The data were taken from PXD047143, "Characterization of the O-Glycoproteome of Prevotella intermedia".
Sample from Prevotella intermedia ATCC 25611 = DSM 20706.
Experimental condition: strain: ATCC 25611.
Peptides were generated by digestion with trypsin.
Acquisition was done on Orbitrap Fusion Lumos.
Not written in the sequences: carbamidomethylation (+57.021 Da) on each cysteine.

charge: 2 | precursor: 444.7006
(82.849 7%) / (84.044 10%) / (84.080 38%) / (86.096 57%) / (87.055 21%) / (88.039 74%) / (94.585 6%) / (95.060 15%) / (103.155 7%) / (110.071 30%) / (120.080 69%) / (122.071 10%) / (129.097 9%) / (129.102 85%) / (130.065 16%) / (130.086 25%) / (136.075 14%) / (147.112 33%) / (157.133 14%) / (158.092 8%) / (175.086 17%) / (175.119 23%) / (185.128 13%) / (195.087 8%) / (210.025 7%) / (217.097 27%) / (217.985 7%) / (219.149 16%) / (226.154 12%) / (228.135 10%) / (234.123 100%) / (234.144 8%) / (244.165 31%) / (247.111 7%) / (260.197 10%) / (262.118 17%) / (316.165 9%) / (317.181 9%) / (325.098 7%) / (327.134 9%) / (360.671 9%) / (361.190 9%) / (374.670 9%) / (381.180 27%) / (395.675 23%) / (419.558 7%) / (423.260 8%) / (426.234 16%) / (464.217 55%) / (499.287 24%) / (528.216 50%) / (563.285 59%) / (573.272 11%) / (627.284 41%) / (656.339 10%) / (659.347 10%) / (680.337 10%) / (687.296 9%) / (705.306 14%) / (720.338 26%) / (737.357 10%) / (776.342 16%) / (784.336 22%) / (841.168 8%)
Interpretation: NFVM(ox)M(ox)SK - 99%
Mods: oxidation on M4 and oxidation on M5 | Molecular formula: C37H61N9O12S2 | Calculated mass: 887.3881 Da | Error: -1.6 ppm | Explained intensity: 47% | Neutral mass: 887.387 Da | Residues the ladder does not order: N1-F2
Fragment ions:
m/z 147.112: y1
m/z 234.144: y2
m/z 381.180: y3
m/z 528.216: y4
m/z 627.284: y5
m/z 262.118: b2
m/z 361.190: b3
m/z 129.102: y1-H2O
m/z 130.086: y1-NH3
m/z 317.181: y3-CH4SO
m/z 464.217: y4-CH4SO
m/z 563.285: y5-CH4SO
m/z 87.055: a1
m/z 234.123: a2
m/z 84.080: immonium K-NH3
m/z 120.080: immonium F